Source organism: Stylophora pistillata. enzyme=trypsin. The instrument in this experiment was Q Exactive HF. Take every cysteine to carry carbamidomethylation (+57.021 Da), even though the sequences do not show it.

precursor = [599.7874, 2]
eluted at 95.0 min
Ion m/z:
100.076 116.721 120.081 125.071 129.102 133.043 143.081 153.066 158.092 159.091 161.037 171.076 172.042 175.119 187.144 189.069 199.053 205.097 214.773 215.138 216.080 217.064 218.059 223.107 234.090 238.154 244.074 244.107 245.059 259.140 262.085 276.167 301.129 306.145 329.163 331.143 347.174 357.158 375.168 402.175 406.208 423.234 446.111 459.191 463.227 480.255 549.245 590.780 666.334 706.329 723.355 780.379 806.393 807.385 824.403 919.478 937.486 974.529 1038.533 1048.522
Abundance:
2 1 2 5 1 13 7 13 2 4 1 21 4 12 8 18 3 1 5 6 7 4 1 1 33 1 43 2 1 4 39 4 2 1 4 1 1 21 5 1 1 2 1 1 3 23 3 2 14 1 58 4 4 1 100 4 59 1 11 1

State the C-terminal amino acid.
Arginine, written R.

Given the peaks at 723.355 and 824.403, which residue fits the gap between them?
The separation is 101.048, consistent with threonine (T) at residue mass 101.048.

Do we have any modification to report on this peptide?
Nope.

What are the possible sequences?
CTITGWGFTR, probability 99%

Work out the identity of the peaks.
824.403 y7
937.486 y8
723.355 y6
244.074 b2-H2O
262.085 b2
234.090 a2
480.255 y4
357.158 b3-H2O
666.334 y5
133.043 a1
175.119 y1
1038.533 y9
187.144 int TI-CO
215.138 int TI
375.168 b3
159.091 immonium W
259.140 y2-NH3
276.167 y2
806.393 y7-H2O
919.478 y8-H2O
463.227 y4-NH3
590.780 precursor-H2O++
423.234 y3
120.081 immonium F
244.107 int GW
158.092 y1-NH3
301.129 int GWG
406.208 y3-NH3
347.174 a3
706.329 y6-NH3
402.175 int TGWG
306.145 int GFT
205.097 int GF

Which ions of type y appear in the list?
y1, y2, y3, y4, y5, y6, y7, y8 and y9.